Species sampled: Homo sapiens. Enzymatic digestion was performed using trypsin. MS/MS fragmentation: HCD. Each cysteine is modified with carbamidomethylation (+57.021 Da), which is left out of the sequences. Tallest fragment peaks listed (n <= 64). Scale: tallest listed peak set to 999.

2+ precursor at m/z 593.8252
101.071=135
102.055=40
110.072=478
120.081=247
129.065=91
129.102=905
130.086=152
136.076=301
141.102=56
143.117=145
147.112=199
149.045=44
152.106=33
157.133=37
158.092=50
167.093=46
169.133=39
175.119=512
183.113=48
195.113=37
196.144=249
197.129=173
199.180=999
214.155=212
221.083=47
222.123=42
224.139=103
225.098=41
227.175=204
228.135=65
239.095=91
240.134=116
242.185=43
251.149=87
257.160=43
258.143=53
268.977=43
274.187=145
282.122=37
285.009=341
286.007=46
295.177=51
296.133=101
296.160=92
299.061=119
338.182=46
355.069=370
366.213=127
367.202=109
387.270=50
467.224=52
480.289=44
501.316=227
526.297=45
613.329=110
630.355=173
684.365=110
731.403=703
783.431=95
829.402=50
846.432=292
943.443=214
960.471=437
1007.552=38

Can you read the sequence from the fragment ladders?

The precursor, m/z 593.8252 with charge state 2+, has neutral mass 1185.636 Da.

Stepping through the y ions from the C-terminus, beginning from water plus a proton (19.018):
y1 175.119: +156.101 = R
y2 274.187: +99.068 = V
y3 387.270: +113.083 = L/I
y4 501.316: +114.046 = N
y5 630.355: +129.039 = E
y6 731.403: +101.048 = T
y7 846.432: +115.029 = perhaps D
y8 960.471: +114.039 = N
Interval from the last y ion to the full peptide (MH+): 226.17 = perhaps L/I + L/I

These singly charged ions give only part of the sequence: (226.17 Da)N(115.029 Da)TENLVR. L stands for leucine or isoleucine, which have the same mass.

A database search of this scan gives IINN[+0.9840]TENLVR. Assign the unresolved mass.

- II: calculated 226.168, observed 226.17
- N[+0.9840]: calculated 115.027, observed 115.029
Calculated mass 1185.635 Da; observed 1185.636 Da.

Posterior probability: 99%
Fragment assignments:
mz,ion
102.055,immonium E
158.092,y1-NH3
175.119,y1
199.180,a2
227.175,b2
228.135,internal IN
257.160,y2-NH3
274.187,y2
387.270,y3
501.316,y4
613.329,y5-NH3
630.355,y5
731.403,y6
829.402,y7-NH3
846.432,y7
943.443,y8-NH3
960.471,y8